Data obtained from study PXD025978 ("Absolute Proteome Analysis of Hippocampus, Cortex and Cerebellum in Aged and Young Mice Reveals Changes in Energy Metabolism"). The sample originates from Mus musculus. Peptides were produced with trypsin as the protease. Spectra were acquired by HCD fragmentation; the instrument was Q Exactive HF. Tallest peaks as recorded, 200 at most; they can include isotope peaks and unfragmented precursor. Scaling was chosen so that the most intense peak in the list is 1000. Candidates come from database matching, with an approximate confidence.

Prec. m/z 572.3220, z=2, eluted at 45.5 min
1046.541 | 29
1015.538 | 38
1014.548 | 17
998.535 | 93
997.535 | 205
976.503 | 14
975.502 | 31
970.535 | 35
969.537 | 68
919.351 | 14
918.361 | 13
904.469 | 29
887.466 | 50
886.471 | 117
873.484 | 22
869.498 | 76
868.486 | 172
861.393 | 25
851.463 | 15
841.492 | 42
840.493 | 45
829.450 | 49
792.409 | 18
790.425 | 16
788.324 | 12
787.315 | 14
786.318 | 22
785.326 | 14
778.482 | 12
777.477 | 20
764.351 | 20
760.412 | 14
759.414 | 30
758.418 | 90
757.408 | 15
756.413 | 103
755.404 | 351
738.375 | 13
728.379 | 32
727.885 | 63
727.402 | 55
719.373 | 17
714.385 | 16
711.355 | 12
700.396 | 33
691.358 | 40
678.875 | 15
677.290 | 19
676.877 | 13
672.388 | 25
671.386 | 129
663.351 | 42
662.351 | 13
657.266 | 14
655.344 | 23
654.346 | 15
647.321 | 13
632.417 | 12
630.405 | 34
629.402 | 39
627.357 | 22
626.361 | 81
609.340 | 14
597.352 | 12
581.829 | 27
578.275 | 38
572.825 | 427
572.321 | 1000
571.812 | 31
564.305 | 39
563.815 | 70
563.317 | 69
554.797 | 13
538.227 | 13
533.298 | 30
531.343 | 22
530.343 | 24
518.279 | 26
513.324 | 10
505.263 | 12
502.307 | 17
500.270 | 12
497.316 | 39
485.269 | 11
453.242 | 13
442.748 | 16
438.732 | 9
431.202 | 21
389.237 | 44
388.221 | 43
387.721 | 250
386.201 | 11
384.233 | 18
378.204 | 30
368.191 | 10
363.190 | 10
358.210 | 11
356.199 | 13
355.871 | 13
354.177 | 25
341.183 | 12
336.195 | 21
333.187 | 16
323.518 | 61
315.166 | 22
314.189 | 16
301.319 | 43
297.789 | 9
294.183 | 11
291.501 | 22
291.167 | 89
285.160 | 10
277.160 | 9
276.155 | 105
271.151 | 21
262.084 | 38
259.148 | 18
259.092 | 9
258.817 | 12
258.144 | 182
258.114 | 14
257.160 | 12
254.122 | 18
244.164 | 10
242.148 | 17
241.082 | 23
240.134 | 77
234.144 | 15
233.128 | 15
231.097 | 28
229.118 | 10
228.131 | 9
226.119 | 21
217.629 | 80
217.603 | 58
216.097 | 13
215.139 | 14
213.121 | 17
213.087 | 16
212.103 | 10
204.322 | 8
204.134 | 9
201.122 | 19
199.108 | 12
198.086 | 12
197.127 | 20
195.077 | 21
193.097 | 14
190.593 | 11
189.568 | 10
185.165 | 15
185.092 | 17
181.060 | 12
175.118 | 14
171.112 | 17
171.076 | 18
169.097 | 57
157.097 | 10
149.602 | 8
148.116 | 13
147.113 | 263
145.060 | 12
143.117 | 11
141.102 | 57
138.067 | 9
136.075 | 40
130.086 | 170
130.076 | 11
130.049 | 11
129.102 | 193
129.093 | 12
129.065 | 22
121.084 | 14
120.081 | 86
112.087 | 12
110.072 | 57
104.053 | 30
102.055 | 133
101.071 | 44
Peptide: NRILEEIEK (0.99)
Mods: none
Chemical formula: C49H86N14O17
Theoretical neutral mass: 1142.6295 Da
Precursor mass error: -0.1 ppm
Explained intensity: 52%
Order not shown by the fragments: N1-R2
What each peak is: y1+ 147.113, y2+ 276.155, y3+ 389.237, y4+ 518.279, y5+ 647.321, y7+ 873.484, b2+ 271.151, b3+ 384.233, b4+ 497.316, b5+ 626.361, b6+ 755.404, b6++ 378.204, b7+ 868.486, b8+ 997.535, y1-H2O+ 129.102, y1-NH3+ 130.086, y2-H2O+ 258.144, y4-H2O+ 500.270, y5-H2O++ 315.166, b2-NH3+ 254.122, b5-NH3+ 609.340, b6-NH3+ 738.375, b7-NH3+ 851.463, a7+ 840.493, a8+ 969.537, prec-H2O++ 563.317, prec-NH3++ 563.815, prec++ 572.321, imm(E) 102.055, imm(R-NH3) 112.087, y1+ isotope 148.116, y2-H2O+ isotope 259.148, y2+ isotope 277.160, prec++ isotope 572.825, b6+ isotope 756.413, a7+ isotope 841.492, a8+ isotope 970.535, b8+ isotope 998.535